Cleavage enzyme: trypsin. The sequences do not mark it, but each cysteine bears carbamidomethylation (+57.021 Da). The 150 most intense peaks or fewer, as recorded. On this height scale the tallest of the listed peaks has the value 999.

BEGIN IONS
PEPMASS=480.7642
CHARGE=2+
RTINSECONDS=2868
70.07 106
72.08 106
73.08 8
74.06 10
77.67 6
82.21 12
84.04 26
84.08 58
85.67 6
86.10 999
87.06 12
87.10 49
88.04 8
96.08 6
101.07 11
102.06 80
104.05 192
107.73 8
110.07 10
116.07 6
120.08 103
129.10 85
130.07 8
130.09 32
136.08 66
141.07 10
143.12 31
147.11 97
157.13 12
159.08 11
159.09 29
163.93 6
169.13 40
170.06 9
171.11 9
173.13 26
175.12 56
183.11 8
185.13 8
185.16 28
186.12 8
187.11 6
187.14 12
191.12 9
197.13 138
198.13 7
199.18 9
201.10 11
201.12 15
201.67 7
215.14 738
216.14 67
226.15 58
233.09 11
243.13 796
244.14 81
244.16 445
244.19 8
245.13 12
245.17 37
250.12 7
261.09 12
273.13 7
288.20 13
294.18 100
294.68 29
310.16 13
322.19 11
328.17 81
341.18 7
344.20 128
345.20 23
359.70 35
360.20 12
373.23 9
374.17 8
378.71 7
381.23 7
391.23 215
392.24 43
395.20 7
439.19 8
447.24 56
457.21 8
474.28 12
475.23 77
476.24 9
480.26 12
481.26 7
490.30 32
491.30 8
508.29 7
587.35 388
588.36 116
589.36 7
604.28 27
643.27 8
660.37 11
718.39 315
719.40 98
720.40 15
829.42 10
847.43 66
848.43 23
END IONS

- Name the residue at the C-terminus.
  That is lysine (K).

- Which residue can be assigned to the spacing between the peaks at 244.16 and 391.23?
  For a gap of 147.07, the match is phenylalanine (F), with residue mass 147.07.

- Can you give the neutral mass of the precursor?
  Mass (neutral) 959.514 Da, computed as (m/z − 1.00728) × 2.

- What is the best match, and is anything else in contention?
  #1 LEMPVFPK (99%)

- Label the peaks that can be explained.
  86.10  Imm-L/I
243.13  b2
215.14  a2
244.16  y2
587.35  y5
718.39  y6
391.23  y3
104.05  Imm-M
197.13  internal PV
344.20  internal PVF
588.36  y5 isotope
70.07  Imm-P
72.08  Imm-V
120.08  Imm-F
294.18  y5++
719.40  y6 isotope
147.11  y1
129.10  y1-H2O
244.14  b2 isotope
328.17  internal MPV
102.06  Imm-E
475.23  internal MPVF
216.14  a2 isotope
847.43  y7
84.08  Imm-K-NH3
226.15  y2-H2O
87.10  Imm-L/I isotope
392.24  y3 isotope
169.13  internal PV-CO
245.17  y2 isotope
359.70  y6++
130.09  y1-NH3
490.30  y4
294.68  y5++ isotope
84.04  Imm-E-H2O
848.43  y7 isotope
345.20  internal PVF isotope
720.40  y6 2nd isotope
360.20  y6++ isotope
245.13  internal FP
261.09  internal EM
233.09  internal EM-CO
829.42  y7-H2O
373.23  y3-H2O
476.24  internal MPVF isotope
457.21  internal EMPV
491.30  y4 isotope
374.17  b3
73.08  Imm-V isotope
198.13  internal PV isotope
589.36  y5 2nd isotope

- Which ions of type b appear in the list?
  b2 and b3.